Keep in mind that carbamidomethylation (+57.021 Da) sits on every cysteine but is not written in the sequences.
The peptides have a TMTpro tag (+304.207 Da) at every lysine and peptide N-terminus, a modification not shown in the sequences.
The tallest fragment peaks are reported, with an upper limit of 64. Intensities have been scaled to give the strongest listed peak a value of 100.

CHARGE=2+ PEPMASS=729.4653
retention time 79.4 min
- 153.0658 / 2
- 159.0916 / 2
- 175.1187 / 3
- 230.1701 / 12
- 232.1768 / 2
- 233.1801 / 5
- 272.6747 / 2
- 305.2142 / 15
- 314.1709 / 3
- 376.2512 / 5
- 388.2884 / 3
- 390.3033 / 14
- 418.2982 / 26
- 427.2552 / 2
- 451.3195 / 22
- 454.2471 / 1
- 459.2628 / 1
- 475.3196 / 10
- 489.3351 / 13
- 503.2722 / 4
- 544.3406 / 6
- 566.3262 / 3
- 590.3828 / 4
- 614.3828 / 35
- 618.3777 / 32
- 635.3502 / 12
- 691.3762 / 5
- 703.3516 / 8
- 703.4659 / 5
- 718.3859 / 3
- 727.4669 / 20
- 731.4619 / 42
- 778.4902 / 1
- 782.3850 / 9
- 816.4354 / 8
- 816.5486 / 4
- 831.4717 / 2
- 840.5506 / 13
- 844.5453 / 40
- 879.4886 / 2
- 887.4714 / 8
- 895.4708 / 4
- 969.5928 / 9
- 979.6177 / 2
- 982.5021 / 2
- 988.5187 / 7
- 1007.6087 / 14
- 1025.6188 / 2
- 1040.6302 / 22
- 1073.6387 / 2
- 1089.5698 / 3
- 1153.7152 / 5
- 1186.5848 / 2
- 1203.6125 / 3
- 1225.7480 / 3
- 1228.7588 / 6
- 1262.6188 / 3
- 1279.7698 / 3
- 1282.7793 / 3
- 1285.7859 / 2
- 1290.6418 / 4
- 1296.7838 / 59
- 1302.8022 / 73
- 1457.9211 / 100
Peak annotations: 451.3195 [y1], 614.3828 [y2], 727.4669 [y3], 840.5506 [y4], 969.5928 [y5], 1040.6302 [y6], 418.2982 [b1], 489.3351 [b2], 618.3777 [b3], 731.4619 [b4], 844.5453 [b5], 1007.6087 [b6], 390.3033 [a1], 590.3828 [a3], 703.4659 [a4], 816.5486 [a5], 979.6177 [a6], 1457.9211 [prec], 314.1709 [internal-AEL], 427.2552 [internal-AELI], 305.2142 [cleaved tag]
Top candidate: IAELIYK, probability 0.99
Formula: C57[13C]14H118N10[15N]4O17; Monoisotopic mass: 1456.9150 Da; Mass error: +0.7 ppm; Cleavages seen: 6 of 6; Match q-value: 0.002; Source protein: cGMP-dependent 3',5'-cyclic phosphodiesterase (Pde2a, Q01062); Residues: 810-816; Residues the ladder does not order: none
Probably mixed in: AVCM(+15.99)LSNTTAIAEAWAR, 3+, precursor 729.04. Ions: 175.1187 [y1], 475.3196 [b2], 503.2722 [y4], 635.3502 [b3], 703.3516 [y6], 782.3850 [b4], 816.4354 [y7], 887.4714 [y8], 895.4708 [b5], 982.5021 [b6], 988.5187 [y9], 1089.5698 [y10], 1203.6125 [y11], 1290.6418 [y12]

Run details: Sample from Rattus norvegicus. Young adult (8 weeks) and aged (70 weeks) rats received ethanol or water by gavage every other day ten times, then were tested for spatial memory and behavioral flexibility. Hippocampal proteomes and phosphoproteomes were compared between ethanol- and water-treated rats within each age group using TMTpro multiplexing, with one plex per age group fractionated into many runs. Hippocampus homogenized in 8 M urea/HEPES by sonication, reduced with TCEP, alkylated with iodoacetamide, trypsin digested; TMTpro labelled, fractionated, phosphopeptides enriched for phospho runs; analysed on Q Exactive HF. The sample: material: hippocampus; time: young adult (8 weeks old at start); tmt mix: ethanol gavage and water gavage rats; fraction: 15. Enzymatic digestion was performed using trypsin. Recorded on Q Exactive HF.